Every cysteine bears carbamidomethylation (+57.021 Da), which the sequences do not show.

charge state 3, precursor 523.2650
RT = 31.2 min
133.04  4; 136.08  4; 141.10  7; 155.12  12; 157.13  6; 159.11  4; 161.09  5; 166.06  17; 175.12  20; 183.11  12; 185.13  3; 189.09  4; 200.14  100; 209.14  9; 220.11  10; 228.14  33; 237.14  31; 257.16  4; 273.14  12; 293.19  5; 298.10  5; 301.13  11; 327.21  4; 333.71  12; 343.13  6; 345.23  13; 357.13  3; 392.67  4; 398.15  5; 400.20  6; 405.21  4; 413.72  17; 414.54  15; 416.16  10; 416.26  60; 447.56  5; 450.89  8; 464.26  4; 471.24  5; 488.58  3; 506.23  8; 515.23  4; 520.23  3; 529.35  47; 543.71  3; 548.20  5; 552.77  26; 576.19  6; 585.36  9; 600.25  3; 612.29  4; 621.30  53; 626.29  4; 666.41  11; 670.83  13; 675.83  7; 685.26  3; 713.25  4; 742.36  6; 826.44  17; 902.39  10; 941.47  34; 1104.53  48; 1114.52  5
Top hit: NIVHYDCHLAAVR - secure, 99%
Mods: only the fixed ones | Monoisotopic mass: 1566.7725 Da | Precursor mass error: +0.4 ppm | Backbone bonds with an ion: 10 of 12 | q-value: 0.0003 | Measured neutral mass: 1566.773 Da | Peptide ends: one end was not made by the enzyme
Fragment annotation:
175.12 → y1
345.23 → y3
416.26 → y4
529.35 → y5
666.41 → y6
333.71 → y6^2
826.44 → y7
413.72 → y7^2
941.47 → y8
471.24 → y8^2
1104.53 → y9
552.77 → y9^2
621.30 → y10^2
414.54 → y10^3
670.83 → y11^2
447.56 → y11^3
228.14 → b2
327.21 → b3
464.26 → b4
742.36 → b6
902.39 → b7
520.23 → b8^2
612.29 → b10^2
257.16 → y2-NH3
405.21 → y7-NH3^2
200.14 → a2
157.13 → internal-LA-CO
185.13 → internal-LA
209.14 → internal-VH-CO
237.14 → internal-VH
273.14 → internal-HY-CO
298.10 → internal-CH
301.13 → internal-HY
400.20 → internal-VHY
416.16 → internal-HYD
515.23 → internal-VHYD
576.19 → internal-HYDC
133.04 → immonium C(cam)
136.08 → immonium Y

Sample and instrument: Proteolytic enzyme: trypsin. How were the spectra acquired? On Orbitrap Exploris 480, using HCD.